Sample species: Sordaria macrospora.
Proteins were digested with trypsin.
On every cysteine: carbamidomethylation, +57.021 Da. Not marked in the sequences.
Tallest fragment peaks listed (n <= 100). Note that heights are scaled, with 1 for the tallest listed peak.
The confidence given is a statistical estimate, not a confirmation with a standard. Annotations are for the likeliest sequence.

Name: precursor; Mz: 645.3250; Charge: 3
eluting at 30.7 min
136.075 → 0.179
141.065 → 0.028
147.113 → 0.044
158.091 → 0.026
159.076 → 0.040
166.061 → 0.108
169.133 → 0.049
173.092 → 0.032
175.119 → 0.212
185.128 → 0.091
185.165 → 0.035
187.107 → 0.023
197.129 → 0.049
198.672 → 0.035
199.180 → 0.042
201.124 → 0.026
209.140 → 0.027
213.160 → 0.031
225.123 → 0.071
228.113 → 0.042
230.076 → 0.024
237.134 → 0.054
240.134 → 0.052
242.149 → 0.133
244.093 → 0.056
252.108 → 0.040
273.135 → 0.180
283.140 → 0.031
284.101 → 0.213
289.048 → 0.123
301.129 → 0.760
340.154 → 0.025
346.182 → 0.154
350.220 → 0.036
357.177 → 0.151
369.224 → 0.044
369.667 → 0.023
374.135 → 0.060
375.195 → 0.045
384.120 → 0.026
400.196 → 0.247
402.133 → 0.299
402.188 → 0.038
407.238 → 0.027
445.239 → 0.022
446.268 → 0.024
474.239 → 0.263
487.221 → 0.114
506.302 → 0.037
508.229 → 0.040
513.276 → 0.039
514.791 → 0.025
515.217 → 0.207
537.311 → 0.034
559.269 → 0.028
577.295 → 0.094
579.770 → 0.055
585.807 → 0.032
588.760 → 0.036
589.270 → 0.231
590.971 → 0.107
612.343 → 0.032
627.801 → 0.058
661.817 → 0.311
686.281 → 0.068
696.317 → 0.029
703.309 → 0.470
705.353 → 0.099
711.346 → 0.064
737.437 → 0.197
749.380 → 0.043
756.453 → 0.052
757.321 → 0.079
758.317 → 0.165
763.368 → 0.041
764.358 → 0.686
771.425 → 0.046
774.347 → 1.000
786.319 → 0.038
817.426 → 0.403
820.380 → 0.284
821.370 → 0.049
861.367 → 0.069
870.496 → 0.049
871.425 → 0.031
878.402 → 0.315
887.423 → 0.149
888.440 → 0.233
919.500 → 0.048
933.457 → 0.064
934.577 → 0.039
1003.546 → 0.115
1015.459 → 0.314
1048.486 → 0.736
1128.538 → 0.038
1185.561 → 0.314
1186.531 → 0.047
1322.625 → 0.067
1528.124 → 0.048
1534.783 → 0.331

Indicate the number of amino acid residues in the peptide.
16 amino acid residues.

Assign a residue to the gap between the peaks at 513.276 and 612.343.
A difference of 99.067 is observed; it matches valine (V), residue mass 99.068.

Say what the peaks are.
175.119 is y1, 375.195 is y3, 764.358 is y6, 878.402 is y7, 1015.459 is y8, 508.229 is y8++, 1128.538 is y9, 1185.561 is y10, 1322.625 is y11, 661.817 is y11++, 711.346 is y12++, 1534.783 is y13, 817.426 is y14++, 590.971 is y15+++, 301.129 is b2, 400.196 is b3, 513.276 is b4, 612.343 is b5, 919.500 is b8, 585.807 is b10++, 158.091 is y1-NH3, 487.221 is y4-NH3, 861.367 is y7-NH3, 577.295 is b10-NH3++, 871.425 is b15-H2O++, 273.135 is a2, 350.220 is internal HVL, 407.238 is internal LVHG, 136.075 is Imm-Y

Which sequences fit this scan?
YHVLVHGLHNPYEAER, 99%
Likely co-fragmented peptide: LQDLDQSDLSR (2+, m/z 645.32): 242.149 is b2, 357.177 is b3, 705.353 is y6, 820.380 is y7, 933.457 is y8, 1048.486 is y9